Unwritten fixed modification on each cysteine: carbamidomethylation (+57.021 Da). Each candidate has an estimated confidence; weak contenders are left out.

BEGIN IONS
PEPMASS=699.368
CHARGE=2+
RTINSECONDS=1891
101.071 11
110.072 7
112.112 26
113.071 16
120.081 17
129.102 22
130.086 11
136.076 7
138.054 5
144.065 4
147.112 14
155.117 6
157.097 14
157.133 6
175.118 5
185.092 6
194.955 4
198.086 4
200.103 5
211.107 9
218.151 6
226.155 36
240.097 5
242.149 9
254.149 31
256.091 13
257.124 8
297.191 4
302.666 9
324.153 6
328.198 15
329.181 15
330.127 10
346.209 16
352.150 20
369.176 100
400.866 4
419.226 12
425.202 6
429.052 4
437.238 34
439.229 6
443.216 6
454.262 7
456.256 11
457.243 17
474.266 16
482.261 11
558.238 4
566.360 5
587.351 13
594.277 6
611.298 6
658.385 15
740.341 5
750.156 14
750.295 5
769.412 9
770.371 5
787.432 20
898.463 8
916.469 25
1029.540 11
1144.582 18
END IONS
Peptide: [Delta:H(2)C(2)]-LNDLEEALQQAK (prob. 90%)
Modifications: an acetaldehyde adduct on the N-terminus | Intensity explained: 69% | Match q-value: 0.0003 | Protein: Keratin, type II cytoskeletal 2 epidermal (KRT2, P35908) | Protein positions: 442-453 | Taxon: Homo sapiens | Residues the ladder does not order: L1-N2
Fragment ions: 147.11 y1 | 218.15 y2 | 346.21 y3 | 474.27 y4 | 587.35 y5 | 658.39 y6 | 787.43 y7 | 916.47 y8 | 1029.54 y9 | 1144.58 y10 | 254.15 b2 | 369.18 b3 | 482.26 b4 | 611.30 b5 | 740.34 b6 | 129.10 y1-H2O | 130.09 y1-NH3 | 328.20 y3-H2O | 329.18 y3-NH3 | 456.26 y4-H2O | 457.24 y4-NH3 | 769.41 y7-H2O | 898.46 y8-H2O | 352.15 b3-NH3 | 594.28 b5-NH3 | 112.11 a1 | 226.16 a2 | 454.26 a4 | 200.10 internal QA | 242.15 internal LQ | 257.12 internal QQ | 330.13 internal EEA | 101.07 immonium Q

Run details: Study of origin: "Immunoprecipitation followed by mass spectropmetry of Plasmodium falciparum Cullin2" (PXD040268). Species of origin: Plasmodium falciparum 3D7. The study identifies interaction partners of Plasmodium falciparum Cullin-2 by anti-HA immunoprecipitation and mass spectrometry. Parasites expressing HA-tagged Cullin-2 (cDDHA knock-in, kept on trimethoprim) were compared with wild-type parasite control immunoprecipitates in three experiments. Sample conditions: material: asexual blood-stage parasites (saponin-isolated); extract: anti-HA immunoprecipitate. Digestion enzyme: trypsin. Measured on Q Exactive HF (HCD).